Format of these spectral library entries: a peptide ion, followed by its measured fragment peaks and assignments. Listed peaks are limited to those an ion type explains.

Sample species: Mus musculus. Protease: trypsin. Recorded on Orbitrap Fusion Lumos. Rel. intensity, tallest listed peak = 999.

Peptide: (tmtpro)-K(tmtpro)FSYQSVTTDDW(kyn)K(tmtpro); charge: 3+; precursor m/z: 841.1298
120.081:161 <F immonium>;
305.214:619 <whole tag>;
369.261:154 <b1(2+)>;
451.319:878 <y1>;
624.367:233 <y2-NH3>;
641.394:680 <y2>;
737.516:228 <b1>;
756.421:360 <y3>;
871.447:315 <y4>;
971.617:230 <b3>;
972.497:298 <y5>;
1073.542:548 <y6>;
1106.684:208 <a4>;
1134.679:204 <b4>;
1172.616:228 <y7>;
1234.743:222 <a5>;
1259.647:202 <y8>;
1262.740:742 <b5>;
1321.774:207 <a6>;
1331.762:341 <b6-H2O>;
1349.767:999 <b6>;
1430.827:189 <b7-H2O>;
1448.835:197 <b7>;
1549.887:170 <b8>
Confidence: probable, 90%